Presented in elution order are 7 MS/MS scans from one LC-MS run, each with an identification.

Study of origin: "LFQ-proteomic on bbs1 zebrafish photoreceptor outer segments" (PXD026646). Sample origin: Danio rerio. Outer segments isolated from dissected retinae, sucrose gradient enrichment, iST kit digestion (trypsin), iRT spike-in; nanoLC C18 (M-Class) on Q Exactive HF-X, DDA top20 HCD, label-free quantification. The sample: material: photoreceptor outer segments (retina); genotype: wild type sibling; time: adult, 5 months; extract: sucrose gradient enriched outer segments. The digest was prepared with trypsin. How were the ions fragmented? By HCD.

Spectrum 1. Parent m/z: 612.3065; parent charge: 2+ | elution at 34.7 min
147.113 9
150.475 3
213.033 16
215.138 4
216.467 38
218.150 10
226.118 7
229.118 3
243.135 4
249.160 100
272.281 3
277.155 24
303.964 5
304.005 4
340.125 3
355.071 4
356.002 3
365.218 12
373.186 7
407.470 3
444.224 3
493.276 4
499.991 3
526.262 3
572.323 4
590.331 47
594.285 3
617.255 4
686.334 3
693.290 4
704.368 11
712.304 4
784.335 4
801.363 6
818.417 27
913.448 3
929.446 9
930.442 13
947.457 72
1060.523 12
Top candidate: YLENNPQFAK 99%
Matched intensity: 71% | Backbone bonds with an ion: 8 of 9 | Species: Danio rerio
Assigned peaks: 147.11 is y1, 215.14 is internal-LE-28, 218.15 is y2, 226.12 is internal-PQ, 243.14 is internal-LE, 249.16 is a2, 277.16 is b2, 365.22 is y3, 373.19 is internal-PQF, 444.22 is internal-PQFA, 493.28 is y4, 590.33 is y5, 617.26 is b5-17, 704.37 is y6, 818.42 is y7, 929.45 is y8-18, 947.46 is y8

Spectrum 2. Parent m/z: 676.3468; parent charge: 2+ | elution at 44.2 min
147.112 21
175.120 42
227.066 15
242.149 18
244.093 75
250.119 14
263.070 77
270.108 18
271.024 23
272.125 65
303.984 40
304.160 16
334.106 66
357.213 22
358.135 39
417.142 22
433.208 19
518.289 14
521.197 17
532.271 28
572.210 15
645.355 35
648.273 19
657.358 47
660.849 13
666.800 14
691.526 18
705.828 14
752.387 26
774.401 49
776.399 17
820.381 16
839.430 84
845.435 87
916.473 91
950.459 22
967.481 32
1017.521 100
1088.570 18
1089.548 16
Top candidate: VGDLQSSFTAAQK 99%
Matched intensity: 21% | Backbone bonds with an ion: 6 of 12 | Species: Danio rerio
Assigned peaks: 147.11 is y1, 272.13 is b3, 518.29 is y5, 532.27 is y10-17(2+), 752.39 is y7, 839.43 is y8, 950.46 is y9-17, 967.48 is y9
Another precursor seems to contribute: M(ox)DATAAELVEER [z=2] - 175.12 is y1, 263.07 is b2, 304.16 is y2, 334.11 is b3, 645.36 is y5, 774.40 is y6, 845.44 is y7, 916.47 is y8, 1017.52 is y9

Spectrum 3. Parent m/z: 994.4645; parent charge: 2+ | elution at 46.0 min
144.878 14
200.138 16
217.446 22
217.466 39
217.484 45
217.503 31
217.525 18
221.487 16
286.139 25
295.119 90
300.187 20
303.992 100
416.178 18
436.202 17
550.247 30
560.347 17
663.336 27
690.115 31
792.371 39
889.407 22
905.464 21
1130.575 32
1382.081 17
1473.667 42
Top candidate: AVDSAAGGDNGPALELNSDSK 90%
Matched intensity: 31% | Backbone bonds with an ion: 8 of 20 | Species: Danio rerio
Assigned peaks: 286.14 is b3, 436.20 is y4, 550.25 is y5, 663.34 is y6, 792.37 is y7, 905.46 is y8, 1130.58 is y11, 1473.67 is y15

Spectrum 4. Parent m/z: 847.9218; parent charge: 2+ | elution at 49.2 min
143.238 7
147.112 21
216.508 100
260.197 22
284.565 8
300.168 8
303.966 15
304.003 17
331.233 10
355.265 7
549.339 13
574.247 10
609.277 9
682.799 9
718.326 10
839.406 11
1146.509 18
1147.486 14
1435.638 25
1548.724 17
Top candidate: NSSISREEQDAFAIK 90%
Matched intensity: 47% | Backbone bonds with an ion: 5 of 14 | Species: Danio rerio
Assigned peaks: 147.11 is y1, 260.20 is y2, 331.23 is y3, 549.34 is y5, 609.28 is b11(2+), 682.80 is b12(2+), 718.33 is b13(2+), 839.41 is precursor-17(2+), 1146.51 is b10, 1435.64 is b13, 1548.72 is b14

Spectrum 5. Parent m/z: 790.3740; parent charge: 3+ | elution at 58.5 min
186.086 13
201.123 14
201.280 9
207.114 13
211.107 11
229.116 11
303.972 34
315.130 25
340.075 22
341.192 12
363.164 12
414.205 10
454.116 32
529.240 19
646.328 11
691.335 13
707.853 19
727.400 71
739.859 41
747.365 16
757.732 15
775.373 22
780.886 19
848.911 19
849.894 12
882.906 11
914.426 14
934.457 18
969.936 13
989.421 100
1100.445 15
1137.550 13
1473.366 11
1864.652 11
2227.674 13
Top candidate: GGAEVQMFAPDVSQM(ox)HVIDHGK 90%
Matched intensity: 31% | Backbone bonds with an ion: 9 of 21 | Species: Danio rerio
Assigned peaks: 186.09 is b3, 315.13 is b4, 341.19 is y3, 414.21 is b5, 691.34 is y12(2+), 707.85 is y13-64(2+), 739.86 is y13(2+), 775.37 is y14(2+), 848.91 is y15(2+), 914.43 is y16(2+), 934.46 is y8-18, 969.94 is y17-17(2+)

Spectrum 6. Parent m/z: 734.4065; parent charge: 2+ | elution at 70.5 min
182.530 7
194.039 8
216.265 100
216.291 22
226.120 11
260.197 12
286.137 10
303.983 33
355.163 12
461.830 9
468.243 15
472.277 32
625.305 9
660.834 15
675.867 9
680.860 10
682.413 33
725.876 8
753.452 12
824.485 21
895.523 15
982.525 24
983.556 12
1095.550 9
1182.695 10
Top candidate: SPTSLSAAAPLPDLK 99%
Matched intensity: 35% | Backbone bonds with an ion: 7 of 14 | Species: Danio rerio
Assigned peaks: 260.20 is y2, 286.14 is b3, 355.16 is b4-18, 468.24 is b5-18, 472.28 is y4, 682.41 is y6, 753.45 is y7, 824.49 is y8, 895.52 is y9

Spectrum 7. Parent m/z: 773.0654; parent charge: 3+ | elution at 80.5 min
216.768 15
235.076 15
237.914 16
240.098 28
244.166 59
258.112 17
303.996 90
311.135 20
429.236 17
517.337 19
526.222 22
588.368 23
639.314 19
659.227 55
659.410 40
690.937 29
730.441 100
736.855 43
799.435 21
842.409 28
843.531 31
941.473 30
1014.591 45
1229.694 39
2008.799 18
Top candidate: EQASQLGGAVM(ox)SGAGNIAAATGLVK 90%
Matched intensity: 57% | Backbone bonds with an ion: 10 of 24 | Species: Danio rerio
Assigned peaks: 235.08 is internal-M(ox)S, 240.10 is b2-18, 258.11 is b2, 311.14 is b3-18, 517.34 is y5, 526.22 is b5-18, 588.37 is y6, 639.31 is b6-18, 659.41 is y7, 730.44 is y8, 842.41 is b9, 843.53 is y9, 941.47 is b10, 1014.59 is y11, 1229.69 is y14